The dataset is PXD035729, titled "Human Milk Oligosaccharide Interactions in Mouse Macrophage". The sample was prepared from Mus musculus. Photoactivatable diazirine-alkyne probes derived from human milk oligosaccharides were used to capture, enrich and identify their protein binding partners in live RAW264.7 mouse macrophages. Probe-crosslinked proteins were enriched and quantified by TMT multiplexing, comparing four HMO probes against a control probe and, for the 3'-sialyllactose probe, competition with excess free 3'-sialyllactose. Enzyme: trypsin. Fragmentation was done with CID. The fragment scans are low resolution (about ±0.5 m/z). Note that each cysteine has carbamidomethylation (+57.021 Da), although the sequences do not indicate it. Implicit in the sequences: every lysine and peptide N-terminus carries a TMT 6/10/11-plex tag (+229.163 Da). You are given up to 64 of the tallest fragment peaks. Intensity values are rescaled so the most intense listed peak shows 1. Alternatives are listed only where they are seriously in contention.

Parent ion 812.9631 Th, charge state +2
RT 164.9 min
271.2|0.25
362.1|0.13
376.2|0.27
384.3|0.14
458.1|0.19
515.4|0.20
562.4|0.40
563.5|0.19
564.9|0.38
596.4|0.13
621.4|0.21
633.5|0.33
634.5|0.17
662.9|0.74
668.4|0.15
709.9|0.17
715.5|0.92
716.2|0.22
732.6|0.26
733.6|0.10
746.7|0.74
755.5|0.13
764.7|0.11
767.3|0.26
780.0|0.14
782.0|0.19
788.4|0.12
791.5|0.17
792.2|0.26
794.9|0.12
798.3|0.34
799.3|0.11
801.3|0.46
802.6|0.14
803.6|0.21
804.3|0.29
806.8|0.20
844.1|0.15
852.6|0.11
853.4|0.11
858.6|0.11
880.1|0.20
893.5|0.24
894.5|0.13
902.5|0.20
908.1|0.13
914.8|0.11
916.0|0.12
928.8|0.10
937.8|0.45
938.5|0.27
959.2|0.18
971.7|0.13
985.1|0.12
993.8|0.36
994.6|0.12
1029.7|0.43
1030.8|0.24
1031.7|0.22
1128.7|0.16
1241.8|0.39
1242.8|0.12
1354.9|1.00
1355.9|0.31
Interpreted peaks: 271.2 [y2 +HD] | 384.3 [y3 +I] | 596.4 [y5 +VL] | 858.6 [y7 +FD] | 668.4 [b4] | 767.3 [b5 +V] | 914.8 [b6 +F] | 1029.7 [b7 +D] | 1128.7 [b8 +V] | 1241.8 [b9 +L] | 1354.9 [b10 +I] | 746.7 [b11^2 +H] | 1030.8 [b7 M+1] | 1242.8 [b9 M+1] | 1355.9 [b10 M+1]
Candidate: DLPIVFDVLIHD, 99%
Mods: only the fixed ones
Chemical formula: C74[13C]4H122N15[15N]O21
Matched intensity: 29%
From protein: Transmembrane glycoprotein NMB (Gpnmb, Q99P91)
Location: 258-269
Species: Mus musculus